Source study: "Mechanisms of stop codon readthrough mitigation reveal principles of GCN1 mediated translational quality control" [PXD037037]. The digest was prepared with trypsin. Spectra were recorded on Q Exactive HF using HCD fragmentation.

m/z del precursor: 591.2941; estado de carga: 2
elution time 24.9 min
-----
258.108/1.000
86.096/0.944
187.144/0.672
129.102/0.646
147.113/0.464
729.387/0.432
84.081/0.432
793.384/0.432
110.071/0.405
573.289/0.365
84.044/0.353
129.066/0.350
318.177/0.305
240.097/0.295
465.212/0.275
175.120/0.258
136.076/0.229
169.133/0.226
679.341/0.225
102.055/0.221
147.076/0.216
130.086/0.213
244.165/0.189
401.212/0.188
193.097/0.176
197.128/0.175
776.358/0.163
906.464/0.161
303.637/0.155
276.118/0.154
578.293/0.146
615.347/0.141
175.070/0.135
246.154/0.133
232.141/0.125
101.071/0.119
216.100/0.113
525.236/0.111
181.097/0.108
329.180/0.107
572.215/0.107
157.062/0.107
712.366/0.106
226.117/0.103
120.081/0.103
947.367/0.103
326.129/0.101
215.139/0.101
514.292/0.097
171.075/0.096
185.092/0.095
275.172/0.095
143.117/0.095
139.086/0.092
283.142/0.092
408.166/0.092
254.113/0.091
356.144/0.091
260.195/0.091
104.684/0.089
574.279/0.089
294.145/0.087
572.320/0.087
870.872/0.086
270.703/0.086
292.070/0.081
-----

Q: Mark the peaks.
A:
258.108,b3-H2O
86.096,imm(L/I)
129.102,y1-H2O
147.113,y1
729.387,y7-CH4SO
84.081,imm(K-NH3)
793.384,y7
318.177,y3
465.212,y4
679.341,y6
147.076,a2
130.086,y1-NH3
401.212,y4-CH4SO
776.358,y7-NH3
906.464,y8
276.118,b3
578.293,y5
615.347,y6-CH4SO
175.070,b2
329.180,int(TIN)
157.062,b2-H2O
514.292,y5-CH4SO

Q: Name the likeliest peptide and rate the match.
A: SSTINTIM[Oxidation]GNK
P(correct): 99%

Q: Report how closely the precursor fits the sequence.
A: Referenced to the computed m/z of 591.2952, the error is -1.8 ppm.